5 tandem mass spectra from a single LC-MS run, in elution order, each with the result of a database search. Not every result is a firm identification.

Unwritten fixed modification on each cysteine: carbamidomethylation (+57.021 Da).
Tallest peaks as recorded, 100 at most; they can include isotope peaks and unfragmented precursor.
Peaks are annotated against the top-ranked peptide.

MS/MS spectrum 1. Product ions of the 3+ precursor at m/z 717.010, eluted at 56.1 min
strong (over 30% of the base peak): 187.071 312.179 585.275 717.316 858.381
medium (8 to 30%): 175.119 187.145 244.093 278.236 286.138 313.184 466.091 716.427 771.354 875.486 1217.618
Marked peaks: 175.119 [y1 +R] | 312.179 [y2 +H] | 585.275 [y5 +SAD] | 771.354 [y6 +W] | 858.381 [y7 +S] | 187.071 [b2 +GE] | 286.138 [b3 +V] | 313.184 [y2 iso1]
Top hit: GEVYK[+42.0106]AQIM[+15.9949]NVSWSADHR
Estimated confidence: 90%
Monoisotopic mass: 2148.0058 Da
Intensity explained: 60%

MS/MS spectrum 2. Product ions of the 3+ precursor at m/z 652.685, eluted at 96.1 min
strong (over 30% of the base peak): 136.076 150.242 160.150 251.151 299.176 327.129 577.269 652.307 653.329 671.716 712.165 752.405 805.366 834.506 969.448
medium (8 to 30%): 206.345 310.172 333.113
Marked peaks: 310.172 [y2 +YK] | 834.506 [y7] | 251.151 [b2 +HL] | 577.269 [b5 +PND] | 805.366 [b7 +PM] | 327.129 [internal PND] | 136.076 [Y immonium]
Top hit: HLPNDPMFK[+42.0106]LVAQLYK
Estimated confidence: 90%
Monoisotopic mass: 1955.0339 Da
Intensity explained: 43%

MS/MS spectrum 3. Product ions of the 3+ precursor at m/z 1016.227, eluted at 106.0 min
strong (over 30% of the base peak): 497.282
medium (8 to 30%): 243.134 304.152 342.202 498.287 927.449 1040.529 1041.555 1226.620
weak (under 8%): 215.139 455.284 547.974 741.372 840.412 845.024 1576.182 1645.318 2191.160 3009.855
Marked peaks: 497.282 [y4] | 840.412 [y7 +VED] | 927.449 [y8 +S] | 1040.529 [y9 +I] | 1226.620 [y11 +SV] | 1041.555 [y19++] | 243.134 [b2 +IE] | 342.202 [b3 +V] | 455.284 [b4 +I] | 215.139 [a2] | 498.287 [y4 iso1]
Top hit: IEVIKPGDLGVDLTSK[+42.0106]LSVISVEDPPQR
Estimated confidence: 55%
Other contenders: IEVIK[+42.0106]PGDLGVDLTSKLSVISVEDPPQR (prob. 30%)
These differ only in where the modification sits.

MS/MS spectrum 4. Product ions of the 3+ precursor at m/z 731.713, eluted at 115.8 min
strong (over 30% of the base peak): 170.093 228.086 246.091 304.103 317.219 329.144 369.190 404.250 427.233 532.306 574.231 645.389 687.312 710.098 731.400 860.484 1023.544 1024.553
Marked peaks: 317.219 [y2 +K[+42.0106]K] | 404.250 [y3 +S] | 532.306 [y4 +Q] | 645.389 [y5 +I] | 860.484 [y7 +SQ] | 1023.544 [y8 +Y] | 246.091 [b2 +NM] | 574.231 [b5 +AEQ] | 687.312 [b6 +I] | 329.144 [internal AEQ] | 1024.553 [y8 iso1]
Top hit: NMAEQIIQEIYSQIQSK[+42.0106]K
Estimated confidence: 98%
Monoisotopic mass: 2192.1147 Da
Intensity explained: 63%

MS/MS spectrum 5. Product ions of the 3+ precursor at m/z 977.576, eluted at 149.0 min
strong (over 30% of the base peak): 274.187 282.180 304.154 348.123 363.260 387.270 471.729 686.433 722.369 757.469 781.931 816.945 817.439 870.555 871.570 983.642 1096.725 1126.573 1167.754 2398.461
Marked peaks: 274.187 [y2 +VR] | 387.270 [y3 +L] | 686.433 [y5 +WL] | 757.469 [y6 +A] | 870.555 [y7 +L] | 983.642 [y8 +L] | 1096.725 [y9 +L] | 1167.754 [y10 +A] | 348.123 [b3 +M[+15.9949]EA] | 1126.573 [b11] | 2398.461 [y23-NH3] | 282.180 [internal ALP]
Top hit: M[+15.9949]EAPAELLAALPALATALALLLAWLLVR
Estimated confidence: 90%
Monoisotopic mass: 2929.7079 Da
Intensity explained: 68%

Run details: The analysed material came from Homo sapiens. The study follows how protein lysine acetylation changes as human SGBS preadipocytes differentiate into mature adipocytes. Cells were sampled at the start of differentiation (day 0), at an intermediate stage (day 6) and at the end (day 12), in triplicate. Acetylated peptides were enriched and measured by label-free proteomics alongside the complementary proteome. Sample details: strain: SGBS; material: differentiating adipocytes (cells); treatment: adipogenic differentiation; extract: acetyl-lysine immunoaffinity enriched peptides. Digestion of the proteins employed trypsin. Instrument for these spectra: Q Exactive HF.